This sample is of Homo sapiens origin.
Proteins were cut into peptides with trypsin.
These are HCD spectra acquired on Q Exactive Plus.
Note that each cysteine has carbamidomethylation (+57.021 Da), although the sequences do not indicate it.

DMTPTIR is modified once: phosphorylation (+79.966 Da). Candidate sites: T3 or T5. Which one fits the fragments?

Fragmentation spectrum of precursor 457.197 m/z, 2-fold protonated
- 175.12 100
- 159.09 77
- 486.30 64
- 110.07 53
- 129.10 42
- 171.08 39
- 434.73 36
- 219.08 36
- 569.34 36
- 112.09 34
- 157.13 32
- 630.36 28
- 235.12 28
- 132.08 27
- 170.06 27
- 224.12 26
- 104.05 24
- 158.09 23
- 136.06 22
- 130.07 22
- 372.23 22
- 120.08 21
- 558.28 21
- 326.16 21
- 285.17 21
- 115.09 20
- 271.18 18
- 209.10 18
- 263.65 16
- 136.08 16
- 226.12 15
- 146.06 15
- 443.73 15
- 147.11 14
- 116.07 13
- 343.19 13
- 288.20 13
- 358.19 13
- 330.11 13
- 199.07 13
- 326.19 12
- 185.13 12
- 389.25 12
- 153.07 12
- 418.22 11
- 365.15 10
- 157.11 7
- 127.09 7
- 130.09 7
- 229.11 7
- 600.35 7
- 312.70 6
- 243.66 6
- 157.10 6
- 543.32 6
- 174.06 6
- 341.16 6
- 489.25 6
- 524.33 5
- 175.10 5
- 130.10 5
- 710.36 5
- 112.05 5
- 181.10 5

y4^2 at 243.66, y3 at 389.25 and y4 at 486.30 will fit T3 but will not fit T5. The peptide is DMT(ph)PTIR; the site is T3.

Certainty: very strong
Ion assignments: 175.12 y1; 288.20 y2; 389.25 y3; 486.30 y4; 243.66 y4^2; 157.11 y1-H2O; 158.09 y1-NH3; 372.23 y3-NH3; 569.34 y5-H3PO4; 285.17 y5-H3PO4^2; 330.11 b3-H3PO4; 219.08 a2; 104.05 imm(M); 112.09 imm(R-NH3)